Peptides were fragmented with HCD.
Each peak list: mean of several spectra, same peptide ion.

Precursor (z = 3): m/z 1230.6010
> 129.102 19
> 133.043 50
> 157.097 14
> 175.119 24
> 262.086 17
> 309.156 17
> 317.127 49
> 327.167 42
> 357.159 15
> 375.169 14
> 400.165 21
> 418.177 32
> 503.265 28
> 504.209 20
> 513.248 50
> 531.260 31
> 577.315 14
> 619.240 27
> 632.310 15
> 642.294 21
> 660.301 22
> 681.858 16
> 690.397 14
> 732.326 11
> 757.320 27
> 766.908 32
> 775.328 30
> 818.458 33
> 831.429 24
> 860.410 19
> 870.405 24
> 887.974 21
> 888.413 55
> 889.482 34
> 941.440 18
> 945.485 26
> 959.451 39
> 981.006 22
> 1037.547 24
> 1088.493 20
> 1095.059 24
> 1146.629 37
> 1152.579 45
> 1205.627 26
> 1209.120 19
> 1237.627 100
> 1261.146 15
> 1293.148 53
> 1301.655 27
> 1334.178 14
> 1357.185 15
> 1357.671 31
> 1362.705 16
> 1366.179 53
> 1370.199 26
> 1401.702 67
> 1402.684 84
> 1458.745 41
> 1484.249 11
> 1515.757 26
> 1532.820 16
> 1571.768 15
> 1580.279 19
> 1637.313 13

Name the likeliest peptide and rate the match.
1. GVC[+57.0215]TLEDLAEQGIDDLADIEGLTDEKAGALIM[+15.9949]AAR (confidence 99%)

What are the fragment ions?
129.10: a2, 133.04: imm C(cam), 157.10: b2, 175.12: y1, 262.09: internal C[+57.0215]T, 317.13: b3, 357.16: internal C[+57.0215]TL-H2O, 375.17: internal C[+57.0215]TL, 400.17: b4-H2O, 418.18: b4, 503.27: a5, 504.21: internal C[+57.0215]TLE, 513.25: b5-H2O, 531.26: b5, 577.32: y5, 632.31: a6, 642.29: b6-H2O, 660.30: b6, 681.86: y13²⁺, 690.40: y6, 757.32: b7-H2O, 766.91: y15²⁺, 775.33: b7, 818.46: y8, 831.43: y16²⁺, 860.41: a8, 870.41: b8-H2O, 887.97: y17²⁺, 888.41: b8, 941.44: b9-H2O, 945.49: y18²⁺, 959.45: b9, 981.01: y19²⁺, 1037.55: y20²⁺, 1088.49: b10, 1095.06: y21²⁺, 1146.63: y11, 1152.58: y22²⁺, 1205.63: y24-CH4SO²⁺, 1209.12: y23²⁺, 1237.63: y24²⁺, 1293.15: y25-NH3²⁺, 1301.66: y25²⁺, 1334.18: y26-CH4SO²⁺, 1357.19: y26-H2O²⁺, 1357.67: y26-NH3²⁺, 1362.71: y13, 1366.18: y26²⁺, 1401.70: y27²⁺, 1515.76: y29²⁺, 1532.82: y15, 1571.77: y30-NH3²⁺, 1580.28: y30²⁺

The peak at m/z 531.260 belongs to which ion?
m/z 531.260 = b5; the first 5 residues (GVCTL), charge 1+.

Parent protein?
Transcription termination/antitermination protein NusA (nusA, P0AFF6), residues 452 to 486.

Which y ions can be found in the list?
y1, y5, y6, y8, y11, y13, y15, y16, y17, y18, y19, y20, y21, y22, y23, y24, y25, y26, y27, y29 and y30.